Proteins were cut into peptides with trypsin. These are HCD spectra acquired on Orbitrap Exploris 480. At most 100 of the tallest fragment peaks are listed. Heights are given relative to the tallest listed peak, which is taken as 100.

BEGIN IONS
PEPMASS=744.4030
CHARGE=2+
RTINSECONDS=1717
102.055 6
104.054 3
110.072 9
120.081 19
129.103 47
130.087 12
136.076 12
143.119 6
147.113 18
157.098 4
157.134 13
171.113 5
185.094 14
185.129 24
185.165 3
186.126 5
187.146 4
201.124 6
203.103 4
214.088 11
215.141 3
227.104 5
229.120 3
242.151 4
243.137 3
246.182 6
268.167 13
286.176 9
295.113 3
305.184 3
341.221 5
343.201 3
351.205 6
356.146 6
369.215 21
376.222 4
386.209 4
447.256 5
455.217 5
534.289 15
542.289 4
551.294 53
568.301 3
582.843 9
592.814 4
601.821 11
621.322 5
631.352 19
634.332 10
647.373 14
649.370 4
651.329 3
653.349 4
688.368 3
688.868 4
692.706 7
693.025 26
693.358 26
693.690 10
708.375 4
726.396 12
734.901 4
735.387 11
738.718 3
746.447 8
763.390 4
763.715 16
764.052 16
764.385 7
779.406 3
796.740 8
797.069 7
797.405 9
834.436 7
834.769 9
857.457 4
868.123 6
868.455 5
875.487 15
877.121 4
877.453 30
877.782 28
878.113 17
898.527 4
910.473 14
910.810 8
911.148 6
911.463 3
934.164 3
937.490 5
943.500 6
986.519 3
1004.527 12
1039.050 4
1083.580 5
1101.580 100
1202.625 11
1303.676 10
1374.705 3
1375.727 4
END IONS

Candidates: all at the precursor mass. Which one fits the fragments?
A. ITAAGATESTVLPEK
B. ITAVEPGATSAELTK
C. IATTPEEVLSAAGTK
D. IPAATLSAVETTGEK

Pick C, IATTPEEVLSAAGTK.

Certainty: 99%
Identified fragments: 1101.58 (y(11)) | 551.29 (y(11) 2+) | 129.10 (y(1)-H2O) | 185.13 (b(2)) | 369.22 (b(4)-H2O) | 147.11 (y(1)) | 875.49 (y(9)) | 534.29 (y(6)) | 185.09 (int. TT-H2O) | 647.37 (y(7)) | 157.13 (a(2)) | 268.17 (b(3)-H2O) | 1004.53 (y(10)) | 130.09 (y(1)-NH3) | 1202.63 (y(12)) | 601.82 (y(12) 2+) | 735.39 (precursor-H2O 2+) | 1303.68 (y(13)) | 286.18 (b(3)) | 746.45 (y(8)) | 201.12 (int. LS) | 356.15 (int. PEE) | 102.06 (imm E) | 227.10 (int. PE) | 455.22 (int. PEEV) | 1083.58 (y(11)-H2O) | 447.26 (y(5)) | 542.29 (y(11)-H2O 2+) | 203.10 (int. TT) | 376.22 (y(4)) | 592.81 (y(12)-H2O 2+) | 986.52 (y(10)-H2O) | 568.30 (int. PEEVL) | 305.18 (y(3)) | 1374.71 (y(14)) | 229.12 (int. EV)